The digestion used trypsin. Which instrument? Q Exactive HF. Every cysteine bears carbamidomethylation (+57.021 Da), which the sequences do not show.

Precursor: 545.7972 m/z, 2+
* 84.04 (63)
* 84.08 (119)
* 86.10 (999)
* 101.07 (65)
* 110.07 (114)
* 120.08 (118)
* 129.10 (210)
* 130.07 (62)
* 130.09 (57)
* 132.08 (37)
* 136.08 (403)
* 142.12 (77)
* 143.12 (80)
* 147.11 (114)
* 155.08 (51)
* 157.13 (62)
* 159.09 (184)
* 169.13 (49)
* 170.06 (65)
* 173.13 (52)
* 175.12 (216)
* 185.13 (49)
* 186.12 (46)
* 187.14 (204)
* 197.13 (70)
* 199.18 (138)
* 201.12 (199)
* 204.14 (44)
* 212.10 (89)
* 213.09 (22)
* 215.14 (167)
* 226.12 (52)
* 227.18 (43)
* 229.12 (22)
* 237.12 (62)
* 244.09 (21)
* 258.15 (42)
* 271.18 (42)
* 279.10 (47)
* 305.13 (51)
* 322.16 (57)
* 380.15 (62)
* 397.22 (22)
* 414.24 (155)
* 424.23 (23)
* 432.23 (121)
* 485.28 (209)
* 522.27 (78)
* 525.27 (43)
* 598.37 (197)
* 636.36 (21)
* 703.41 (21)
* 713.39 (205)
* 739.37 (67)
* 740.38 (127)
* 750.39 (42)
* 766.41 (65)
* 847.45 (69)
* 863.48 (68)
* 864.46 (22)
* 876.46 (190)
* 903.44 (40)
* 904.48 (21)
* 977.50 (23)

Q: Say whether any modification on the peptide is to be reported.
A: None to report.

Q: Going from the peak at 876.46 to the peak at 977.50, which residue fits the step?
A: The match is threonine (T): gap 101.04, residue mass 101.05.

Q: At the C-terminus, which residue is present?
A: Arginine, written R.

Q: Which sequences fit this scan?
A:
1) LTYDIAPAAR 0.99

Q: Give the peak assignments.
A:
mz,ion
86.10,imm. L/I
136.08,imm. Y
175.12,y1
485.28,y5
713.39,y7
187.14,a2
201.12,internal-DI-CO
598.37,y6
876.46,y8
215.14,b2
414.24,y4
197.13,b2-H2O
380.15,internal-TYD
157.13,internal-IA-CO
185.13,internal-IA
279.10,internal-YD
977.50,y9
397.22,y4-NH3
229.12,internal-DI

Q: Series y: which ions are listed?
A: y1, y4, y5, y6, y7, y8 and y9.

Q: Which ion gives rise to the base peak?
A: Identity of m/z 86.10: imm. L/I - the immonium ion of leucine or isoleucine.